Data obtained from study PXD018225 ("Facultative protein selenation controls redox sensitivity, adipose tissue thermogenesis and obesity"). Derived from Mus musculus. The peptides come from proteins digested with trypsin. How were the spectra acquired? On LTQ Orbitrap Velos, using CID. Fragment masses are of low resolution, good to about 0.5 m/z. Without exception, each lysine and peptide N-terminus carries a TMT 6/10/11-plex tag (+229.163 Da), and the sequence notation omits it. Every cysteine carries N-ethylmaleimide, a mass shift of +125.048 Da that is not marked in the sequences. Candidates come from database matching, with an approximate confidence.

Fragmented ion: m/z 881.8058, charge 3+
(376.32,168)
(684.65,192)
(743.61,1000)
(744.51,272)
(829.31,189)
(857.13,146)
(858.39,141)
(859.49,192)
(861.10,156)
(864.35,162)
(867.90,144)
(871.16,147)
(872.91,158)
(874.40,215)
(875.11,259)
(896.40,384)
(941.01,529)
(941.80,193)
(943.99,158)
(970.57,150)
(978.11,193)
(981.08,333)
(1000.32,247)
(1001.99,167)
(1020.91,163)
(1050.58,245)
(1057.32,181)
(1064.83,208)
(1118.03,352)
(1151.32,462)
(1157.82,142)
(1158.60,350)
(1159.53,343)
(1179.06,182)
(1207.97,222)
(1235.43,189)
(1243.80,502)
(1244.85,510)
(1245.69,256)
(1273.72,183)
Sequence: LCLPDFDKQELLECIR
Estimated probability: 99%
Modifications: only the fixed ones
Elemental formula: C113[13C]8H193N25[15N]2O34S2
Share of listed intensity explained: 33%
Cleavages seen: 7 of 15
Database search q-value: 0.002
Measured neutral mass: 2642.396 Da
Fragment ions:
(376.32,168) = none
(684.65,192) = none
(743.61,1000) = y9 2+
(744.51,272) = none
(829.31,189) = none
(857.13,146) = none
(858.39,141) = none
(859.49,192) = none
(861.10,156) = none
(864.35,162) = none
(867.90,144) = none
(871.16,147) = none
(872.91,158) = none
(874.40,215) = y11 2+
(875.11,259) = none
(896.40,384) = b5
(941.01,529) = none
(941.80,193) = none
(943.99,158) = b11 2+
(970.57,150) = none
(978.11,193) = none
(981.08,333) = none
(1000.32,247) = b12 2+ or y7
(1001.99,167) = none
(1020.91,163) = none
(1050.58,245) = none
(1057.32,181) = none
(1064.83,208) = b13 2+
(1118.03,352) = none
(1151.32,462) = y15 2+
(1157.82,142) = none
(1158.60,350) = b7
(1159.53,343) = none
(1179.06,182) = b14 2+
(1207.97,222) = none
(1235.43,189) = b15 2+
(1243.80,502) = none
(1244.85,510) = none
(1245.69,256) = none
(1273.72,183) = none